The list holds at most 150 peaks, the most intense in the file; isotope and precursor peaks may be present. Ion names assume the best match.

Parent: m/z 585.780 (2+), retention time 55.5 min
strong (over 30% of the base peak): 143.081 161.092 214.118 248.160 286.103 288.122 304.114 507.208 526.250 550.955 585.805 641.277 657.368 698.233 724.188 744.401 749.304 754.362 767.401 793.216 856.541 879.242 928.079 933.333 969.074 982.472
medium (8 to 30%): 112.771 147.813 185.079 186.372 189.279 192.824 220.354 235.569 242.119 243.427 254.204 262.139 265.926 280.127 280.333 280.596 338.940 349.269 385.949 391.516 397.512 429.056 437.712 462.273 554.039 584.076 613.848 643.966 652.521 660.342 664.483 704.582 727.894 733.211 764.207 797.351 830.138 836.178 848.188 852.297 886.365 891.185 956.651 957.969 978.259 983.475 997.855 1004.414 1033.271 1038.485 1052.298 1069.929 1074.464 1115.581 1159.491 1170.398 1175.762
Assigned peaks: 161.092: a2, 248.160: y2, 286.103: b3-H2O, 304.114: b3, 526.250: y4, 641.277: y5, 754.362: y6, 982.472: y8, 983.475: y8 13C
Top candidate: TSDLIDYDTK [high, 99%]
PTMs: none
Monoisotopic mass: 1169.5452 Da
Share of listed intensity explained: 18%
Bond coverage: 6 of 9
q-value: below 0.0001
Protein: Pyruvate kinase (CHLRE_05g234700v5, A0A2K3DST4)
Position in protein: 1882-1891
Organism: Chlamydomonas reinhardtii
Observed mass: 1169.545 Da
Order not shown by the fragments: T1-S2, Y7-D8, T9-K10

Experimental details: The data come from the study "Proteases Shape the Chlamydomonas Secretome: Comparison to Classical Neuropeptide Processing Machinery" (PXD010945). The sample was obtained from Chlamydomonas reinhardtii. Soluble secretome of mating Chlamydomonas reinhardtii gametes (plus and minus mixed) was analysed to find proteases and cleaved extracellular matrix proteins such as pherophorins. Proteins were fractionated by SDS-PAGE gel slices and identified by LC-MS/MS. Runs are replicate secretome preparations without a comparison between conditions. Conditions of this sample: material: soluble secretome of mating gametes; extract: SDS-PAGE gel slice, tryptic digest. Digest: trypsin. Instrument | Orbitrap Fusion.